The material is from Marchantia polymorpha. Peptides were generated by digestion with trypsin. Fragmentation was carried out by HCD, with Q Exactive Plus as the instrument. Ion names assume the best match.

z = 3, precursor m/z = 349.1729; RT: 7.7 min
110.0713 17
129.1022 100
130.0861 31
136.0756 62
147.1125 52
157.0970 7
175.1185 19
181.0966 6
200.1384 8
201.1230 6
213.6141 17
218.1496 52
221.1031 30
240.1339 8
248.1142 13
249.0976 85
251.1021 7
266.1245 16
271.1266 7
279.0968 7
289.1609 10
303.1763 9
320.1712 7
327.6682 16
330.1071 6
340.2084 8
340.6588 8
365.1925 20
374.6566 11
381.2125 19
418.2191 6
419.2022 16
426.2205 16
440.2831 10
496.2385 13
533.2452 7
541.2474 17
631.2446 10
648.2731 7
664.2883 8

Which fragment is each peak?
110.0713 is imm. H, 129.1022 is y1-H2O, 130.0861 is y1-NH3, 136.0756 is imm. Y, 147.1125 is y1, 200.1384 is y2-H2O, 201.1230 is y2-NH3, 218.1496 is y2, 248.1142 is b2-H2O, 249.0976 is b2-NH3, 251.1021 is int DY-CO, 266.1245 is b2, 279.0968 is int DY, 365.1925 is b3, 381.2125 is y3, 418.2191 is b4-H2O, 419.2022 is b4-NH3, 496.2385 is y4, 533.2452 is b5-NH3, 648.2731 is b6-NH3, 664.2883 is y6-NH3

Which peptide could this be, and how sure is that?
{"QHVANDYAK": "99%"}

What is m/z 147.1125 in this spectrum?
Assignment for m/z 147.1125: y1, i.e. the last residue (K), charge 1+.